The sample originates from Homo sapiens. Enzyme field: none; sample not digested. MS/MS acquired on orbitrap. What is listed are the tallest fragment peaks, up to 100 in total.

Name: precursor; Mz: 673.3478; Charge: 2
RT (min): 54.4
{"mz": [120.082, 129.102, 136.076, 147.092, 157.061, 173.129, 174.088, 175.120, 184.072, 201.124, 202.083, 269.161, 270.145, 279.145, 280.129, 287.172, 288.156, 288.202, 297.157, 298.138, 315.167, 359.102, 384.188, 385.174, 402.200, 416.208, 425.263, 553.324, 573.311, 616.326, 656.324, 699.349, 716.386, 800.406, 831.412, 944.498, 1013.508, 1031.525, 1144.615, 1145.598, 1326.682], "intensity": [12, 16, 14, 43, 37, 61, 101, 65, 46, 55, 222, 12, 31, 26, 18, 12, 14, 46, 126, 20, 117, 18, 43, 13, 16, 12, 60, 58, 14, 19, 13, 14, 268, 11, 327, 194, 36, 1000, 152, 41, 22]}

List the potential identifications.
NSISLDYQHLR
Match confidence: confident

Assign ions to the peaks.
1031.525 y8, 831.412 y6, 716.386 y5, 202.083 b2, 944.498 y7, 1144.615 y9, 297.157 b3-18, 315.167 b3, 174.088 a2, 175.120 y1, 173.129 int(SI-28), 425.263 y3, 553.324 y4, 201.124 int(SI), 184.072 b2-18, 288.202 y2, 384.188 b4-18, 270.145 int(SIS-18), 298.138 b3-17, 616.326 y10^2, 402.200 b4, 136.076 imm(Y), 288.156 int(SIS), 385.174 b4-17, 416.208 y6^2, 287.172 a3

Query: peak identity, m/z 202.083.
The annotation at m/z 202.083 is b2, which stands for the first 2 residues (NS), charge 1+.

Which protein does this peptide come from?
Bridge-like lipid transfer protein family member 2 (BLTP2, Q14667), residues 445 to 455.

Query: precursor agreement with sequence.
Calc. m/z 673.3466, error +1.8 ppm.